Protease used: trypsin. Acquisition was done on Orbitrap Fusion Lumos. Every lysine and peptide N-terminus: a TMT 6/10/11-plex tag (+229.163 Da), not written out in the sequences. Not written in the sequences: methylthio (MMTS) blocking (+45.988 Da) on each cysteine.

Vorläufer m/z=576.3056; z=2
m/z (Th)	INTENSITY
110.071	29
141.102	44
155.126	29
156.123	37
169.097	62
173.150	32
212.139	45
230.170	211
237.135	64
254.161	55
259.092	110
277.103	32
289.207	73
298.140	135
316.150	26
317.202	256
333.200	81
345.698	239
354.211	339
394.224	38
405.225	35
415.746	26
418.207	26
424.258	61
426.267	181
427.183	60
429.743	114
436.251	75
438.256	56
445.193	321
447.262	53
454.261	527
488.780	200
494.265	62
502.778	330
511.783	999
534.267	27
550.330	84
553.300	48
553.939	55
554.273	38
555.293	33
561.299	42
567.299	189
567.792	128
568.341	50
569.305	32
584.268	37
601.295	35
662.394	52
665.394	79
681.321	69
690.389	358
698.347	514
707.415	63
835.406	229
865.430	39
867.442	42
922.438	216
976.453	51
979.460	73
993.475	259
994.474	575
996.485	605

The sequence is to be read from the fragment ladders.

Neutral precursor mass: 1150.597 Da, from m/z 576.3056 at charge 2+.

The y ions, taken from the C-terminus, build up from water plus a proton (19.018):
y2 277.103: +258.085 = a mass that would fit E + E
y4 445.193: +168.090 = a gap, perhaps A + P
y5 601.295: +156.102 = R
y6 698.347: +97.052 = P
y7 835.406: +137.059 = H
Gap between the last y ion and the whole peptide (MH+): 316.20 = S with the terminal +229.16

b-ion ladder, read starting at the N-terminus, from a single proton (1.007):
b1 317.202: +316.195 = S with the terminal +229.16
b2 454.261: +137.059 = H
b4 707.415: +253.154 = a gap, perhaps P + R

These steps get as far as SHPR[168.090][258.085], leaving the gaps open.

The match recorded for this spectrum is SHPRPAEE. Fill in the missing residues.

Gap 168.090 -> PA (168.090)
Gap 258.085 -> EE (258.085)
Its calculated mass is 1150.593 Da, and the precursor gives 1150.597.

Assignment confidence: confident
Identified fragments:
b2	454.261
y6	698.347
b4-NH3	690.389
b4^2	354.211
b7^2	502.778
y4	445.193
b1	317.202
b4-NH3^2	345.698
y7	835.406
whole tag	230.170
parent-H2O^2	567.299
a2	426.267
internal PAE	298.140
parent-NH3^2	567.792
b6-NH3^2	429.743
y2-H2O	259.092
b2-H2O	436.251
a1	289.207
y6-NH3	681.321
b4	707.415
b7-NH3^2	494.265
internal PA	169.097
y4-H2O	427.183
b6^2	438.256
internal PR	254.161
internal PA-CO	141.102
b5-NH3^2	394.224
y5-NH3	584.268
y5	601.295
y2	277.103
imm. H	110.071
y7^2	418.207